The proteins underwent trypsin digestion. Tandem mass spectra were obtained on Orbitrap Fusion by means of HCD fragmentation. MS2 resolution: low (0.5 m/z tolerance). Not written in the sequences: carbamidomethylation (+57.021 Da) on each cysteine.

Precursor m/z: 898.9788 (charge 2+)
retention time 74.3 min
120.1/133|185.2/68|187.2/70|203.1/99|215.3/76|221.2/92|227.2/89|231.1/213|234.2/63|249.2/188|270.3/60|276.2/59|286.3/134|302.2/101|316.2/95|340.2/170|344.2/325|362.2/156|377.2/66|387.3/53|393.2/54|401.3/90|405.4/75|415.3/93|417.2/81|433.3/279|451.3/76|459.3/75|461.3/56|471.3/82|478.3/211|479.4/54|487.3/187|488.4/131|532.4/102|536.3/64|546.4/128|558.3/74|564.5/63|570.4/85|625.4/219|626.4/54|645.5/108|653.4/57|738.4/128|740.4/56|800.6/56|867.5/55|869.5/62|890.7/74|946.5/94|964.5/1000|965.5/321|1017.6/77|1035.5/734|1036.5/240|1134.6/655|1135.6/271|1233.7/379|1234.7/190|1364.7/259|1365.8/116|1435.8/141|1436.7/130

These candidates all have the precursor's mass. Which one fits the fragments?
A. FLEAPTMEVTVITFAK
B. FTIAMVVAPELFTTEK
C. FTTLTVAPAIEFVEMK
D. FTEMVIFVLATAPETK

B, peptide FTIAMVVAPELFTTEK. How many b and y ions does each candidate match? 2 for A, 16 for B, 6 for C and 3 for D.

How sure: 0.99
Labelled peaks:
a2	221.2
b2-18	231.1
b2	249.2
y2	276.2
b3-18	344.2
b3	362.2
y3	377.2
a4	405.4
b4-18	415.3
b4	433.3
y4-17	461.3
y4	478.3
y4 isotope	479.4
a5	536.3
b5-18	546.4
b5	564.5
y5	625.4
y5 isotope	626.4
b6-18	645.5
y6	738.4
y7	867.5
y8-18	946.5
y8	964.5
y8 isotope	965.5
y9-18	1017.6
y9	1035.5
y9 isotope	1036.5
y10	1134.6
y10 isotope	1135.6
y11	1233.7
y11 isotope	1234.7
y12	1364.7
y12 isotope	1365.8
y13	1435.8
y13 isotope	1436.7